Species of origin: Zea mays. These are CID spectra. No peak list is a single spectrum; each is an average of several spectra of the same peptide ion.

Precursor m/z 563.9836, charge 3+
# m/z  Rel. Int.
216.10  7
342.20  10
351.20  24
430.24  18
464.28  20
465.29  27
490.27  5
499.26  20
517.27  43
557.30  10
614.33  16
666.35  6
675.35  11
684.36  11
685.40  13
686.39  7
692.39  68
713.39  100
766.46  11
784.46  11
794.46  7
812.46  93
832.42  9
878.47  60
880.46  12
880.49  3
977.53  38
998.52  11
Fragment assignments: 351.20 y3 +FGK | 464.28 y4 +I | 692.39 y6 +EV | 878.47 y7 +W | 977.53 y8 +V | 430.24 b4 | 517.27 b5 +S | 614.33 b6 +P | 713.39 b7 +V | 812.46 b8 +V | 998.52 b9 +W | 499.26 b5-H2O | 685.40 a7 | 784.46 a8 | 342.20 int(EVI) | 686.39 a7+i
Proposed peptide: KGPFSPVVWEVIFGK (confidence 99%)
Mods: none | Elemental formula: C84H124N18O19 | Calculated monoisotopic mass: 1688.9290 Da | Cleavages seen: 8 of 14